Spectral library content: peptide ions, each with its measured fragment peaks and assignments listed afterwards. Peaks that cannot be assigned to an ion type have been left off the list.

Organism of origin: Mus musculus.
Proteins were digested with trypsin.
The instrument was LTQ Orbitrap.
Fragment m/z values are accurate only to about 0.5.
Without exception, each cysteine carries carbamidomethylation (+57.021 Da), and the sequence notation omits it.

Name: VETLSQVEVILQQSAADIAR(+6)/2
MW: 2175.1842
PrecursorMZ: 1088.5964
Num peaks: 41
365.2 196 y3+
480.4 354 y4+
551.5 324 y5+
622.4 493 y6+
623.4 75 y6+ 13C
640.5 84 b6-H2O+
709.4 579 y7+
739.4 172 b7-H2O+
757.6 119 b7+
820.5 167 y8-NH3+
837.5 438 y8+
838.5 85 y8+ 13C
868.5 156 b8-H2O+
886.4 102 b8+
947.5 106 y9-H2O+
948.5 108 y9-NH3+
965.5 931 y9+
968.6 80 b9-NH3+
985.6 282 b9+
1078.6 999 y10+
1098.5 185 b10+
1191.7 591 y11+
1192.5 86 y11+ 13C
1211.6 350 b11+
1212.7 77 b11+ 13C
1290.7 212 y12+
1321.6 101 b12-H2O+
1339.5 340 b12+
1340.6 82 b12+ 13C
1419.8 323 y13+
1420.7 83 y13+ 13C
1467.6 356 b13+
1518.8 159 y14+
1536.9 90 b14-H2O+
1554.7 342 b14+
1625.7 233 b15+
1679.8 76 b16-NH3+
1811.8 235 b17+
1924.9 324 b18+
1926.0 149 b18+ 13C
1996.1 287 b19+
Est. probability: 0.99

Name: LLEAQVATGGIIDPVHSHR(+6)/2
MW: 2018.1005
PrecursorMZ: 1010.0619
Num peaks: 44
405.2 41 y3+
542.2 76 y4+
654.2 26 b6+
655.2 12 b6+ 13C
720.4 54 y6-H2O+
721.5 27 y6-H2O+ 13C
725.3 21 b7+
726.4 12 b7+ 13C
738.3 999 y6+
739.4 206 y6+ 13C
808.3 23 b8-H2O+
832.7 83 y16++
853.3 107 y7+
854.4 41 y7+ 13C
883.5 21 b9+
897.1 34 y17++
922.5 27 b10-H2O+
940.6 33 b10+
966.4 135 y8+
967.4 64 y8+ 13C
1000.9 27 precursor-H2O++
1035.4 45 b11-H2O+
1053.3 78 b11+
1054.3 33 b11+ 13C
1079.6 23 y9+
1136.6 61 y10+
1137.6 25 y10+ 13C
1166.4 42 b12+
1167.5 14 b12+ 13C
1193.6 114 y11+
1194.5 47 y11+ 13C
1263.5 32 b13-H2O+
1281.4 124 b13+
1282.4 58 b13+ 13C
1294.7 94 y12+
1295.7 35 y12+ 13C
1365.5 151 y13+
1366.5 80 y13+ 13C
1464.7 31 y14+
1465.8 15 y14+ 13C
1614.7 42 b16+
1615.7 29 b16+ 13C
1838.9 45 b18+
1839.9 30 b18+ 13C
Est. probability: 0.99